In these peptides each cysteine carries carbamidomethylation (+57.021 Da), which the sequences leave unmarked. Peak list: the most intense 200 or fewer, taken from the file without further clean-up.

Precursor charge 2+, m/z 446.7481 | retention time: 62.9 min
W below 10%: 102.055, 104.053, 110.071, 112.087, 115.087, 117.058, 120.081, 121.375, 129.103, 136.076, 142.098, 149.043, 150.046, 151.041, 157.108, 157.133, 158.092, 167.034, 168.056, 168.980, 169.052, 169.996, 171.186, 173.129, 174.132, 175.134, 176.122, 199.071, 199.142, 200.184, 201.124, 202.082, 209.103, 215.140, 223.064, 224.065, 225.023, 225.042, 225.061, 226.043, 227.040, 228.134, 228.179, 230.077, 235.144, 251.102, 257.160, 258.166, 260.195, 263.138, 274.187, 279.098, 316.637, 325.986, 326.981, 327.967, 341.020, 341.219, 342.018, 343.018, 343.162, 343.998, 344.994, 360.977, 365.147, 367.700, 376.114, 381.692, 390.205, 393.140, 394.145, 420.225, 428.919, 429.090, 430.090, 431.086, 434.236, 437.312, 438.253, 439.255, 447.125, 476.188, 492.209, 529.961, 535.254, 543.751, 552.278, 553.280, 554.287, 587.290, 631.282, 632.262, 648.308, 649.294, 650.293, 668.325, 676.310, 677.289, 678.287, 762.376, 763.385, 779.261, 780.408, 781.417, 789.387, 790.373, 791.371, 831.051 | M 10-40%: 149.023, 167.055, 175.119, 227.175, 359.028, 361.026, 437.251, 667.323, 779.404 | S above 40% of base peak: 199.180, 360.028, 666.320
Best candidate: LINDYVR, probability 0.99
Elemental formula: C40H65N11O12
Calculated monoisotopic mass: 891.4814 Da
Precursor error: +0.3 ppm
Backbone bonds with an ion: 6 of 6
Measured neutral mass: 891.482 Da
Peak annotations: imm R-NH3 112.09, imm Y 136.08, y1-H2O 157.11, y1-NH3 158.09, y1 175.12, y1 isotope 176.12, a2 199.18, a2 isotope 200.18, ND-CO internal 202.08, b2 227.18, IN internal 228.13, b2 isotope 228.18, ND internal 230.08, YV-CO internal 235.14, DY-CO internal 251.10, y2-NH3 257.16, y2-NH3 isotope 258.17, YV internal 263.14, y2 274.19, DY internal 279.10, b3 341.22, IND internal 343.16, y6-NH3^2 381.69, y6^2 390.21, NDY internal 393.14, NDY internal isotope 394.15, y3-NH3 420.23, y3 437.25, y3 isotope 438.25, y3 2nd isotope 439.26, NDYV internal 492.21, y4-NH3 535.25, y4 552.28, y4 isotope 553.28, y4 2nd isotope 554.29, y5-H2O 648.31, y5-NH3 649.29, y5-NH3 isotope 650.29, y5 666.32, y5 isotope 667.32, y5 2nd isotope 668.33, y6-NH3 762.38, y6-NH3 isotope 763.39, y6 779.40, y6 isotope 780.41, y6 2nd isotope 781.42

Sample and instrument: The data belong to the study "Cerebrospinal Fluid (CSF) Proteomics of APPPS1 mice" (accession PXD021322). The biological source of the sample is Mus musculus. Recorded for this sample: material: cerebrospinal fluid; time: adult. The peptides result from digestion with trypsin. Instrument used: Q Exactive. Fragmentation used: HCD.